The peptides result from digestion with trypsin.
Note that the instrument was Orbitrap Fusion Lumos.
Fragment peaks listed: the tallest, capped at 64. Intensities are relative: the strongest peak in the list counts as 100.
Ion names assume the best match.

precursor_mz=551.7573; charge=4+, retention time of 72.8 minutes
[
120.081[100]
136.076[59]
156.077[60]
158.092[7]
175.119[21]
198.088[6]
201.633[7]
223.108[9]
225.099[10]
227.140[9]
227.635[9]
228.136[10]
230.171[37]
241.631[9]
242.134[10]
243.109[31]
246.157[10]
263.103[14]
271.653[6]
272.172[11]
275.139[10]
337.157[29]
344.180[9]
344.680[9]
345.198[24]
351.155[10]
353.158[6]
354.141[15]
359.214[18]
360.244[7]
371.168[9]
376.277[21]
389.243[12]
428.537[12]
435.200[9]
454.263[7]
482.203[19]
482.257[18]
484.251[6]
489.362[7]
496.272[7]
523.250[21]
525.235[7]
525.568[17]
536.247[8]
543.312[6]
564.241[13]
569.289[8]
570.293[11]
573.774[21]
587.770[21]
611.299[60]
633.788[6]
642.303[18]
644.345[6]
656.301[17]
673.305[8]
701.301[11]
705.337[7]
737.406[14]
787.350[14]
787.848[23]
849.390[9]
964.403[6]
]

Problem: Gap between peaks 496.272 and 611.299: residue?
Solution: The residue mass of aspartate (D) is 115.027, which matches the gap of 115.027.

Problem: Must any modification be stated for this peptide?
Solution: Yes, it bears a TMT 6/10/11-plex tag on the N-terminus.

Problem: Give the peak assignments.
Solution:
m/z 120.081: F immonium
m/z 136.076: Y immonium
m/z 156.077: y1
m/z 225.099: y2-H2O
m/z 230.171: whole tag
m/z 243.109: y2
m/z 263.103: internal-FD
m/z 353.158: y3-H2O
m/z 354.141: y3-NH3
m/z 359.214: b1
m/z 371.168: y3
m/z 435.200: internal-DYR
m/z 484.251: y4
m/z 496.272: b2
m/z 523.250: b6++
m/z 525.235: b10+++
m/z 564.241: internal-YRDE
m/z 587.770: b7++
m/z 611.299: b3
m/z 656.301: b8++
m/z 787.350: b10++
m/z 787.848: b10++ isotope

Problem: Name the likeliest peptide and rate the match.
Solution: (tmt)-EHDYRDEHFDFIQSH, secure

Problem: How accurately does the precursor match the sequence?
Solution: The deviation from the calculated m/z of 551.7553 is +3.6 ppm.

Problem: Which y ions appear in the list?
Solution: y1, y2, y3 and y4.

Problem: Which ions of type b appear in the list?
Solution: b1, b2, b3, b6, b7, b8 and b10.